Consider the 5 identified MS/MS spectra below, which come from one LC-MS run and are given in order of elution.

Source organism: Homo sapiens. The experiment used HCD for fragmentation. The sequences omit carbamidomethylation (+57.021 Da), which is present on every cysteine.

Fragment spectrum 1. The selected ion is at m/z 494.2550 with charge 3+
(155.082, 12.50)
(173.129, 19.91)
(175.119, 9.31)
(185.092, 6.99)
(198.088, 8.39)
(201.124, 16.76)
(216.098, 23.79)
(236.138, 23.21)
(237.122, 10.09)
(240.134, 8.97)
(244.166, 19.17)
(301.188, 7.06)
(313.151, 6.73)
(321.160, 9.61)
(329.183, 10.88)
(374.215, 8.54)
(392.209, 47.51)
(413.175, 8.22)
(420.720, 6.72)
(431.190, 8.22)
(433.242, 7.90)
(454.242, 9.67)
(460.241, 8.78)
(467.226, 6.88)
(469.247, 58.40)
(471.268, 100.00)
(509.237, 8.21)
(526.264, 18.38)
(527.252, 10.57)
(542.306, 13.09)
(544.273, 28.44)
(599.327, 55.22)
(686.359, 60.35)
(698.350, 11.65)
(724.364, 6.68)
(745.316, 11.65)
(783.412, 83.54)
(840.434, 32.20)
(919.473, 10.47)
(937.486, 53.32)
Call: LSGASQPGPSGAPAQR - 0.99
Modifications: none
Calculated monoisotopic mass: 1479.7430 Da
Taxon: Homo sapiens
Precursor neutral mass: 1479.743 Da
Order not fixed by the main ion series: L1-S2, G3-A4, S5-Q6, A14-Q15
Assigned peaks: 155.082 is PG internal; 173.129 is a2+; 175.119 is y1+; 185.092 is PS internal; 198.088 is SQ-H2O internal; 201.124 is b2+; 216.098 is SQ internal; 236.138 is y4++; 240.134 is b3-H2O+; 301.188 is a4+; 313.151 is SQP internal; 329.183 is b4+; 374.215 is y3+; 392.209 is y8++; 420.720 is y9++; 454.242 is y4-NH3+; 460.241 is y10-H2O++; 467.226 is PGPSGA internal; 469.247 is y10++; 471.268 is y4+; 526.264 is b6-H2O+; 527.252 is b6-NH3+; 542.306 is y5+; 544.273 is b6+; 599.327 is y6+; 686.359 is y7+; 698.350 is b8+; 783.412 is y8+; 840.434 is y9+; 919.473 is y10-H2O+; 937.486 is y10+

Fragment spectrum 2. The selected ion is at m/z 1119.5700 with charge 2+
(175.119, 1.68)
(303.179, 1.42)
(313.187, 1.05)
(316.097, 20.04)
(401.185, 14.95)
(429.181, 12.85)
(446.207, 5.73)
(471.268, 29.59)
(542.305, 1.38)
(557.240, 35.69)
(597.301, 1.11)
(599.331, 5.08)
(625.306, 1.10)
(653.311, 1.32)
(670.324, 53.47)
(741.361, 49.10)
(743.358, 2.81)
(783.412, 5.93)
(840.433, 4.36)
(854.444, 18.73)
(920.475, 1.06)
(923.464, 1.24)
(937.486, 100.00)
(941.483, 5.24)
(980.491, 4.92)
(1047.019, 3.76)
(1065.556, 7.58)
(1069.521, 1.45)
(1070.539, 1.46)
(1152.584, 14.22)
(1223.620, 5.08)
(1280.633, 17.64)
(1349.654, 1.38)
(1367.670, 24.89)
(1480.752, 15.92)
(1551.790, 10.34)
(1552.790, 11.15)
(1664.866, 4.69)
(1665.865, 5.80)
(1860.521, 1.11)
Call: QGM(+15.99)IQLALSGASQPGPSGAPAQR - 0.99
Modifications: oxidation on M3
Calculated monoisotopic mass: 2237.1223 Da
Taxon: Homo sapiens
Precursor neutral mass: 2237.125 Da
Order not fixed by the main ion series: Q1-I4, P20-A21
Assigned peaks: 175.119 is y1+; 303.179 is y2+; 313.187 is QLA internal; 316.097 is b3-NH3+; 429.181 is b4-NH3+; 446.207 is b4+; 471.268 is y4+; 542.305 is y5+; 557.240 is b5-NH3+; 599.331 is y6+; 670.324 is b6-NH3+; 741.361 is b7-NH3+; 783.412 is y8+; 840.433 is y9+; 854.444 is b8-NH3+; 937.486 is y10+; 941.483 is b9-NH3+; 1047.019 is y22-NH3++; 1065.556 is y11+; 1152.584 is y12+; 1223.620 is y13+; 1280.633 is y14+; 1349.654 is y15-H2O+; 1367.670 is y15+; 1480.752 is y16+; 1551.790 is y17+; 1552.790 is b16+; 1664.866 is y18+; 1665.865 is y18+ M+1

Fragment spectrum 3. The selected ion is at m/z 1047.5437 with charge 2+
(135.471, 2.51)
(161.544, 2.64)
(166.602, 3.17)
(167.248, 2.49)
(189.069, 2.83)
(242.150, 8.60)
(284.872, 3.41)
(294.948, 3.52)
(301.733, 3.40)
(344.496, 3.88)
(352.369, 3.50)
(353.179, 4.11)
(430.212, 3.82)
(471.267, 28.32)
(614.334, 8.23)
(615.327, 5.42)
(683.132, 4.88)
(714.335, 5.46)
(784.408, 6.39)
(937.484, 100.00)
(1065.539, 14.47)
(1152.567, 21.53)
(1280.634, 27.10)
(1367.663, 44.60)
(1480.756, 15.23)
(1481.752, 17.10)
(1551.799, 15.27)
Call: GMIQLALSGASQPGPSGAPAQR - 0.90
Modifications: none
Calculated monoisotopic mass: 2093.0688 Da
Taxon: Homo sapiens
Precursor neutral mass: 2093.073 Da
Order not fixed by the main ion series: G1-M2, I3-Q4, G9-A10, P13-A18, P19-R22
Assigned peaks: 189.069 is b2+; 242.150 is IQ internal; 430.212 is b4+; 471.267 is y4+; 614.334 is b6+; 937.484 is y10+; 1065.539 is y11+; 1152.567 is y12+; 1280.634 is y14+; 1367.663 is y15+; 1480.756 is y16+; 1481.752 is y16+ M+1; 1551.799 is y17+

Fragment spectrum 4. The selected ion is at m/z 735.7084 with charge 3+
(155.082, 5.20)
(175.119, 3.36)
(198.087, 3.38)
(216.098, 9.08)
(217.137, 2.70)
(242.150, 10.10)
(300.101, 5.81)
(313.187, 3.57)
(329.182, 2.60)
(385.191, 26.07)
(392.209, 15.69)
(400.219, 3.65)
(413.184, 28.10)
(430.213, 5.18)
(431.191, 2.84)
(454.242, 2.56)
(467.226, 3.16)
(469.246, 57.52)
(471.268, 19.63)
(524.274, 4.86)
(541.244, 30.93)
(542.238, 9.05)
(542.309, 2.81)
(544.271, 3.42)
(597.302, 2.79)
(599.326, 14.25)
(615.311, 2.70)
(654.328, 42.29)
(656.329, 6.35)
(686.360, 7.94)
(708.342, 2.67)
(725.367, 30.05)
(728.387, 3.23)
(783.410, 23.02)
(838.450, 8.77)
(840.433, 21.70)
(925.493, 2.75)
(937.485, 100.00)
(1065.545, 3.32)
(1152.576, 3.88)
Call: (-17.03)-QGMIQLALSGASQPGPSGAPAQR - 0.99
Modifications: cyclisation to pyroglutamate on the N-terminus
Calculated monoisotopic mass: 2204.1008 Da
Taxon: Homo sapiens
Precursor neutral mass: 2204.103 Da
Order not fixed by the main ion series: Q1-M3, S9-A11, P20-Q22
Assigned peaks: 155.082 is PG internal; 175.119 is y1+; 198.087 is SQ-H2O internal; 216.098 is SQ internal; 242.150 is IQ internal; 300.101 is b3+; 313.187 is QLA internal; 329.182 is ALSG internal; 385.191 is a4+; 392.209 is y8++; 413.184 is b4+; 430.213 is GMIQ internal; 454.242 is y4-NH3+; 467.226 is PGPSGA internal; 469.246 is y10++; 471.268 is y4+; 524.274 is y11-H2O++; 541.244 is b5+; 542.309 is y5+; 599.326 is y6+; 654.328 is b6+; 686.360 is y7+; 708.342 is b7-NH3+; 725.367 is b7+; 783.410 is y8+; 838.450 is b8+; 840.433 is y9+; 937.485 is y10+; 1065.545 is y11+; 1152.576 is y12+

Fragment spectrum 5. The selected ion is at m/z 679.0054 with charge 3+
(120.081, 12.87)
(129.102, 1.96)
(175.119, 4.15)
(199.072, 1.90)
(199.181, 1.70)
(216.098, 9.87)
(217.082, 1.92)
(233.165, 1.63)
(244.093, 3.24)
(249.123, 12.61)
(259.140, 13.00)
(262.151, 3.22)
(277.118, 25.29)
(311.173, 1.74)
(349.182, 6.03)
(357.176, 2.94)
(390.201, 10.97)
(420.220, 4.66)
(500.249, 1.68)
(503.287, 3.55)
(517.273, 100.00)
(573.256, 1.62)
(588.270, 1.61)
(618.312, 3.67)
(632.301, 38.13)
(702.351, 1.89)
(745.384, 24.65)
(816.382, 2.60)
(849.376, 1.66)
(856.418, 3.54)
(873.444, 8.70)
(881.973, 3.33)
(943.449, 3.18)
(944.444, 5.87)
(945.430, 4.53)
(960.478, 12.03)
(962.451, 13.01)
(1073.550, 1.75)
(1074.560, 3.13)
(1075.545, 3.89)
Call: FELLDQSELSQLDPASSR - 0.99
Modifications: none
Calculated monoisotopic mass: 2033.9906 Da
Taxon: Homo sapiens
Precursor neutral mass: 2033.994 Da
Order not fixed by the main ion series: F1-E2, Q6-E8
Assigned peaks: 120.081 is immonium F; 175.119 is y1+; 199.072 is SE-H2O internal; 216.098 is QS internal; 217.082 is SE internal; 244.093 is DQ internal; 249.123 is a2+; 259.140 is y5++; 262.151 is y2+; 277.118 is b2+; 349.182 is y3+; 357.176 is LDQ internal; 390.201 is b3+; 420.220 is y4+; 500.249 is y5-NH3+; 503.287 is b4+; 517.273 is y5+; 618.312 is b5+; 632.301 is y6+; 745.384 is y7+; 816.382 is b7-NH3+; 856.418 is y8-NH3+; 873.444 is y8+; 943.449 is y9-NH3+; 944.444 is b8-H2O+; 960.478 is y9+; 962.451 is b8+; 1073.550 is y10+